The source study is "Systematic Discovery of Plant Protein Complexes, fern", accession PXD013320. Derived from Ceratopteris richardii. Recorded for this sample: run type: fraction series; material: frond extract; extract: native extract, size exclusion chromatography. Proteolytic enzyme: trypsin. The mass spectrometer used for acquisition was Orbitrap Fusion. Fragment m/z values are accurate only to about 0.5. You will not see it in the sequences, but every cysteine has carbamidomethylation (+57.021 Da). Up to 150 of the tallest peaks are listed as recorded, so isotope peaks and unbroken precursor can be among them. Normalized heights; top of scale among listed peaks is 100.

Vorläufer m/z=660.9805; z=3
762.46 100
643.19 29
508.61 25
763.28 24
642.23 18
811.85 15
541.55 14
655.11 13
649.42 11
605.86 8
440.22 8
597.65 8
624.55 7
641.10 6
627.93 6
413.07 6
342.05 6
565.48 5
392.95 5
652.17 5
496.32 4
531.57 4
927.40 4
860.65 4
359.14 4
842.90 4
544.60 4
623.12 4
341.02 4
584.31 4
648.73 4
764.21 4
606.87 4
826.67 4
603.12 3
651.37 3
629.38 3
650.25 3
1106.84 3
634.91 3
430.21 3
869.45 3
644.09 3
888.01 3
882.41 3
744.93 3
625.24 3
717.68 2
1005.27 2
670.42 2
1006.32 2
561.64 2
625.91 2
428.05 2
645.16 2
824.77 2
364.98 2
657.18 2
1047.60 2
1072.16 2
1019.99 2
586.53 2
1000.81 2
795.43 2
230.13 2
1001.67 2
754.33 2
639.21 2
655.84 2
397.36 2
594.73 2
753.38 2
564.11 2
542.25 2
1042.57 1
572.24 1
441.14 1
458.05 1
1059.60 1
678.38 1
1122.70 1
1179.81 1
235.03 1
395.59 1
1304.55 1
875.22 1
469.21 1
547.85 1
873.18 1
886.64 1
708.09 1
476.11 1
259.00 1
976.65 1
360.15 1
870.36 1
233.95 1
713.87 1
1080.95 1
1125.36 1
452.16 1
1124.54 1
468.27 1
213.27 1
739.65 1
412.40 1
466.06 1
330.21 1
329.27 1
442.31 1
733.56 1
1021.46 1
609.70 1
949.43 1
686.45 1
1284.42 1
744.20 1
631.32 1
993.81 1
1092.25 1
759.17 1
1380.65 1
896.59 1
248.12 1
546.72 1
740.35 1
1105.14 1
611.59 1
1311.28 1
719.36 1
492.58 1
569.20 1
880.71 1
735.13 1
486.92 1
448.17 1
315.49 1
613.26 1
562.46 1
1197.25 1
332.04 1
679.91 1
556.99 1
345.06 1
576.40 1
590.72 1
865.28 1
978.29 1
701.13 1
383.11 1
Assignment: QDDVPSEEPAEPTRPGTR, very strong
Modifications: none
Molecular formula: C81H129N25O33
Monoisotopic mass: 1979.9185 Da
Mass error: +0.6 ppm
Share of listed intensity explained: 44%
Taxon: Ceratopteris richardii
Precursor neutral mass: 1979.920 Da
What each peak is:
y_4 430.21
y_10 2+ 541.55
y_11 2+ 605.86
y_14 2+ 762.46
y_14 3+ 508.61
y_15 2+ 811.85
y_16 2+ 869.45
b_3 359.14
b_6 642.23
y_11-NH3 2+ 597.65
b_3-H2O 341.02
b_3-NH3 342.05
b_4-H2O 440.22
b_6-NH3 625.24
b_8-H2O 882.41
precursor-H2O 3+ 655.11
b_3 13C 360.15
b_4-H2O 13C 441.14